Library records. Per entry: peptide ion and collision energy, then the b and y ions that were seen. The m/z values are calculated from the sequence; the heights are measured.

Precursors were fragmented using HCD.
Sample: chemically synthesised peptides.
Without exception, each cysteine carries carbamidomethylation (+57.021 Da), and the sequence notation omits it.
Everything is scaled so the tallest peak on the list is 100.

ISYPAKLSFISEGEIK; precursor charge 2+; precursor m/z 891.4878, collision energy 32
147.1128, 28% "y_1"
201.1234, 18% "b_2"
260.1969, 36% "y_2"
446.2609, 25% "y_4"
575.3035, 14% "y_5"
625.8531, 23% "y_11++"
661.3718, 11% "y_12++"
662.3356, 46% "y_6"
709.8981, 95% "y_13++"
773.4556, 12% "b_7"
775.4196, 22% "y_7"
791.4298, 22% "y_14++"
834.9458, 8% "y_15++"
922.4880, 25% "y_8"
1007.5560, 5% "b_9"
1009.5201, 100% "y_9"
1120.6401, 10% "b_10"
1122.6041, 77% "y_10"
1250.6991, 27% "y_11"
1321.7362, 27% "y_12"
1418.7889, 56% "y_13"
1522.7788, 7% "b_14"
1581.8523, 7% "y_14"

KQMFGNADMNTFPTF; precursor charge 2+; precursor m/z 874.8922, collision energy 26
267.1339, 9% "y_2"
364.1867, 100% "y_3"
388.2013, 2% "b_3"
511.2551, 8% "y_4"
535.2697, 2% "b_4"
619.7682, 8% "b_11++"
693.3025, 2% "b_12++"
706.3341, 2% "b_6"
777.3712, 2% "b_7"
792.3527, 2% "b_14++"
857.3862, 2% "y_7"
892.3982, 2% "b_8"
1023.4387, 3% "b_9"
1137.4816, 3% "b_10"
1238.5293, 4% "b_11"
1385.5977, 30% "b_12"

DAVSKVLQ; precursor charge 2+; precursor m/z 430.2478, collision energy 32
147.0764, 47% "y_1"
187.0713, 69% "b_2"
260.1605, 31% "y_2"
286.1397, 11% "b_3"
337.2158, 3% "y_6++"
359.2289, 7% "y_3"
373.1718, 6% "b_4"
487.3239, 17% "y_4"
501.2667, 7% "b_5"
574.3559, 100% "y_5"
600.3351, 11% "b_6"
673.4243, 35% "y_6"
713.4192, 4% "b_7"